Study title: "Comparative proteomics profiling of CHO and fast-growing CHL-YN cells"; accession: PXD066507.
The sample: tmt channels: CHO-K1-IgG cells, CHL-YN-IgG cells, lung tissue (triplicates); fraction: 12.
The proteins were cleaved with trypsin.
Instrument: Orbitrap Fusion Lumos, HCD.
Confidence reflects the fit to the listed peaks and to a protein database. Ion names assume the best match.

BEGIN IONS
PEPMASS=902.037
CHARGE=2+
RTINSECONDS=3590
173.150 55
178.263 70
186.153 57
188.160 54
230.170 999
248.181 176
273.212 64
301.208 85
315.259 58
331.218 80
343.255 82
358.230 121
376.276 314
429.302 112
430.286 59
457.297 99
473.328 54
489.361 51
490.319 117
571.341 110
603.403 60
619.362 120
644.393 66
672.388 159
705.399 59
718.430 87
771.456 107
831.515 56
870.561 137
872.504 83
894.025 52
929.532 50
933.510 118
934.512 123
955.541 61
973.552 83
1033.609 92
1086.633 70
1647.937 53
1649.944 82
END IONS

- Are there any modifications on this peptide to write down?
  Yes. To report: a TMT 6/10/11-plex tag on the N-terminus and a TMT 6/10/11-plex tag on K13.

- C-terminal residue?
  The residue is lysine (K).

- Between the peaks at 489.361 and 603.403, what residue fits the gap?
  The step is 114.042; asparagine (N) has residue mass 114.043 and matches it.

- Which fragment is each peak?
  230.17: tag ion, 315.26: a1, 343.26: b1, 376.28: y1, 489.36: y2, 603.40: y3, 705.40: b5, 870.56: y6, 933.51: b7, 934.51: b7 isotope

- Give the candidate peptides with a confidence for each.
  (tmt)-LTSSSIDPGLNIK(tmt) (firm, 98%)
Likely interfering peptide: (tmt)-AGVNTVTTLVENK(tmt) (2+), giving 358.23: b2, 457.30: b3, 490.32: y2, 571.34: b4, 619.36: y3, 672.39: b5, 718.43: y4, 771.46: b6, 831.52: y5, 872.50: b7, 973.55: b8, 1033.61: y7, 1086.63: b9